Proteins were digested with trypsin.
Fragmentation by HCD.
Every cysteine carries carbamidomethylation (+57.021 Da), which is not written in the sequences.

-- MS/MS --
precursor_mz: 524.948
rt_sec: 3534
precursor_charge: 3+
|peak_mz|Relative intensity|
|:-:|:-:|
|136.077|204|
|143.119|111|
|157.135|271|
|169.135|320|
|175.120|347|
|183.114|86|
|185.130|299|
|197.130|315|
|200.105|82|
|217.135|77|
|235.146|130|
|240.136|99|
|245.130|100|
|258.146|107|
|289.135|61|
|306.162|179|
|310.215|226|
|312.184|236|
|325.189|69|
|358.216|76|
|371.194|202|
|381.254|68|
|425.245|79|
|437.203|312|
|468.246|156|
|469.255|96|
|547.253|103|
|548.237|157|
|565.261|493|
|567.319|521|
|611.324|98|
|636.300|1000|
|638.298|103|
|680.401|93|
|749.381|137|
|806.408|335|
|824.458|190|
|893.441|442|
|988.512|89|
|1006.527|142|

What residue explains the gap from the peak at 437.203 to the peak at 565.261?
The gap comes to 128.058. The residue that fits is glutamine (Q), residue mass 128.059.

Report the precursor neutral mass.
With 1.00728 as the proton mass, (m/z − 1.00728) × 3 = 1571.822 Da.

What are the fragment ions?
175.120 y1
306.162 y2
437.203 y3
565.261 y4
636.300 y5
749.381 y6
806.408 y7
893.441 y8
1006.527 y9
185.130 b2
371.194 b4
468.246 b5
567.319 b6
680.401 b7
824.458 b9
289.135 y2-NH3
547.253 y4-H2O
548.237 y4-NH3
988.512 y9-H2O
157.135 a2
169.135 internal PV-CO
197.130 internal PV
200.105 internal AQ
240.136 internal LSG-H2O
258.146 internal LSG
310.215 internal PVL
425.245 internal DPVL

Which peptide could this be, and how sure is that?
LAADPVLSGLAQMMR (confidence 0.99)

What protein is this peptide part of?
Activin receptor type-1-like (ACVRL1, P37023), residues 455 to 469.

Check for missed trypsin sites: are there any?
Count: 0.

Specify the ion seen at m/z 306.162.
The peak at m/z 306.162 is y2: the last 2 residues (MR), charge 1+.